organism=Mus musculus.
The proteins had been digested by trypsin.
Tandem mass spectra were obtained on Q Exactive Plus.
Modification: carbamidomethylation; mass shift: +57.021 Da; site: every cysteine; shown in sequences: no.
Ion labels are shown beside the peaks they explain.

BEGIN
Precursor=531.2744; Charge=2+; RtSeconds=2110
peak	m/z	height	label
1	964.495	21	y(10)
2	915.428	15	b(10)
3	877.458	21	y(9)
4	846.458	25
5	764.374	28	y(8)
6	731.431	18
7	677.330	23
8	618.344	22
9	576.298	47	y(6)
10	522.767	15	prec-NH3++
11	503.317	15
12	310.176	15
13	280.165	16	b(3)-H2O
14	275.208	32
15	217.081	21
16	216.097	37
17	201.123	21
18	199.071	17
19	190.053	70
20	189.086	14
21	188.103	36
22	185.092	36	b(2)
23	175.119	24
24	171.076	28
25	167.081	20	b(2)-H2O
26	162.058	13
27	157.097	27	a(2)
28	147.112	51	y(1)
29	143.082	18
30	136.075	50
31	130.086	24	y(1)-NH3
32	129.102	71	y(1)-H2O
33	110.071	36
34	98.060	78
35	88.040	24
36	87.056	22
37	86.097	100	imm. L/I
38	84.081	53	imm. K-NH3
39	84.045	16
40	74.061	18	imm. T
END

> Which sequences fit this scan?
  PSLSTPSSASK (confidence 0.85)
Another precursor seems to contribute: NTDIDLDKK/2 at m/z 531.28, with b(2) 216.097, y(2) 275.208, y(4) 503.317, y(5) 618.344, y(6) 731.431, y(7) 846.458